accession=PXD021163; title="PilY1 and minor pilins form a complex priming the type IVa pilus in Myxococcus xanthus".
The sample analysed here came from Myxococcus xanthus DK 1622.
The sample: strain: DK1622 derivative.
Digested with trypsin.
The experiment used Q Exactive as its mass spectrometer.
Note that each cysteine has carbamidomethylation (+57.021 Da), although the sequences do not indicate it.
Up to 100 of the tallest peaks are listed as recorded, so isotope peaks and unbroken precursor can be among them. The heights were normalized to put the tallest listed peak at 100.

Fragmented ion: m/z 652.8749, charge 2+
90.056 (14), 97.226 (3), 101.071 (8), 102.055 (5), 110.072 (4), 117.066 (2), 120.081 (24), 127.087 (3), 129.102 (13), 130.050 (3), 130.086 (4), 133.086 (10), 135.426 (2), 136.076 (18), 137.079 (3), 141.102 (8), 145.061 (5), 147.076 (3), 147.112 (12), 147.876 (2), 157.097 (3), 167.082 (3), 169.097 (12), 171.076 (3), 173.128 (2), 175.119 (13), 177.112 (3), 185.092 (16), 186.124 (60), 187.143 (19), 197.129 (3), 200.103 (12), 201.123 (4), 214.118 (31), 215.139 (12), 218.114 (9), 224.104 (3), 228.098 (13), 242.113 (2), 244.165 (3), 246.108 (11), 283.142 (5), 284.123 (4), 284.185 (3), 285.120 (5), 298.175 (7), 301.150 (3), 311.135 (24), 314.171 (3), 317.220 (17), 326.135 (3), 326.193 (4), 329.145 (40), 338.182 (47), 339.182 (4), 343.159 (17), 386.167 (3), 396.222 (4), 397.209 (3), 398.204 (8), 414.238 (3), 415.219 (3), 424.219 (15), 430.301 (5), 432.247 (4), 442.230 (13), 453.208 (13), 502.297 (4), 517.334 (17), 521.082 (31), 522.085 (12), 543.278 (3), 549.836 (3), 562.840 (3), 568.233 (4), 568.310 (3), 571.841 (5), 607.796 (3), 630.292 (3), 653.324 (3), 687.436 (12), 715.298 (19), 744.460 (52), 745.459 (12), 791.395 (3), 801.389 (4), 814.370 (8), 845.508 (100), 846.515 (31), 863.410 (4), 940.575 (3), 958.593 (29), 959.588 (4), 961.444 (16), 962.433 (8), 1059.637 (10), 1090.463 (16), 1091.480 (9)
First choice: SGTTLTGGLSLGLK [99%]
Molecular formula: C56H101N15O20 | Backbone bonds with an ion: 10 of 13 | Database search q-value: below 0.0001 | Taxon: Myxococcus xanthus | Measured neutral mass: 1303.735 Da
Labelled peaks:
- 117.066: a(2)
- 129.102: y(1)-H2O
- 130.086: y(1)-NH3
- 145.061: b(2)
- 147.112: y(1)
- 218.114: a(3)
- 228.098: b(3)-H2O
- 246.108: b(3)
- 317.220: y(3)
- 329.145: b(4)-H2O
- 430.301: y(4)
- 442.230: b(5)-H2O
- 517.334: y(5)
- 543.278: b(6)-H2O
- 571.841: y(12)-H2O^2
- 687.436: y(7)
- 744.460: y(8)
- 745.459: y(8) iso1
- 845.508: y(9)
- 846.515: y(9) iso1
- 940.575: y(10)-H2O
- 958.593: y(10)
- 959.588: y(10) iso1
- 1059.637: y(11)